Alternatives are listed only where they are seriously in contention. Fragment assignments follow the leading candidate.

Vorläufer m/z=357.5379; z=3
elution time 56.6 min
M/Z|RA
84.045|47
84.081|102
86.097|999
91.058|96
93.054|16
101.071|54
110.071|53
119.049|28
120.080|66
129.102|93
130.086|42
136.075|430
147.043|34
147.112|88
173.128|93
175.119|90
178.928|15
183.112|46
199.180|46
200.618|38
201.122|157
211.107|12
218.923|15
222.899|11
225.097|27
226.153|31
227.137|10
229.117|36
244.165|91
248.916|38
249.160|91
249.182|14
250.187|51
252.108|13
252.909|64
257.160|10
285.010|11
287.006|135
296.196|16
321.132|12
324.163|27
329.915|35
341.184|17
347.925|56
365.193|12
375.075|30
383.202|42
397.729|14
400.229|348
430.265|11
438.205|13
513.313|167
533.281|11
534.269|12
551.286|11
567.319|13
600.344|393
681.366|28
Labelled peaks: 84.08: imm K-NH3; 86.10: imm L/I; 110.07: imm H; 129.10: y1-H2O; 130.09: y1-NH3; 136.08: imm Y; 147.11: y1; 225.10: internal-HS; 226.15: y2-H2O; 227.14: y2-NH3; 244.17: y2; 249.16: a2; 252.11: internal-NH; 324.16: internal-HSV; 341.18: y6 2+; 365.19: internal-LNH; 397.73: y7 2+; 430.27: y4; 438.21: internal-NHSV; 567.32: y5; 681.37: y6
Best match: YILNHSVPK [firm]
Formula: C50H79N13O13
Calculated monoisotopic mass: 1069.5920 Da
Precursor error: -0.1 ppm
Source protein: Ubiquitin carboxyl-terminal hydrolase 8 (UBP8, P50102)
Measured neutral mass: 1069.592 Da
Stretches of unproven order: Y1-I2, S6-V7

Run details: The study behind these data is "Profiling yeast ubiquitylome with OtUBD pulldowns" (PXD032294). Sampled organism(s): Saccharomyces cerevisiae. Yeast grown in YPD to mid-log phase and lysed by cryogrinding with NEM. Lysate was native or urea-denatured, then pulled down with OtUBD or control resin and eluted with glycine pH 2.5. Proteins were MMTS-alkylated, trypsin-digested and analysed by LC-MS/MS on a Q Exactive. Conditions of this sample: material: whole cell lysate, affinity pulldown eluate; medium: YPD; time: mid-exponential phase. Protease used: trypsin. Instrument | Q Exactive.